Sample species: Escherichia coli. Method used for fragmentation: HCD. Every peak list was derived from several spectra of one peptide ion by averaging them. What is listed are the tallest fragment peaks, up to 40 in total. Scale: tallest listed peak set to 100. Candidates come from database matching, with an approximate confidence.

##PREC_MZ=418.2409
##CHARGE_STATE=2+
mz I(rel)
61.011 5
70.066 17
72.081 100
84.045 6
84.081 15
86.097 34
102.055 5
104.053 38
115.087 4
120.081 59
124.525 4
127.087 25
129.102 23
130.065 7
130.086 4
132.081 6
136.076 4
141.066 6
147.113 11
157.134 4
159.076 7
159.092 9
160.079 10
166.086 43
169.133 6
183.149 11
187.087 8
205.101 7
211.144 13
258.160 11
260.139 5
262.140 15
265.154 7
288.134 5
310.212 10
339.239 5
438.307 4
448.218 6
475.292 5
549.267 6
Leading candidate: MTKPIVF
Posterior probability: 0.98
Modified residues: none
Intensity explained: 64%
Protein match: Tryptophan--tRNA ligase (trpS, P00954)
Order not fixed by the main ion series: M1-K3, P4-I5
Marked peaks: imm(P) (70.066); imm(V) (72.081); imm(K-NH3) (84.081); imm(L/I) (86.097); imm(M) (104.053); imm(F) (120.081); y_1 (166.086); internal-PI-CO (183.149); a_2 (205.101); internal-PI (211.144); y_2 (265.154); internal-PIV (310.212); internal-KPI (339.239); internal-KPIV (438.307); y_4 (475.292)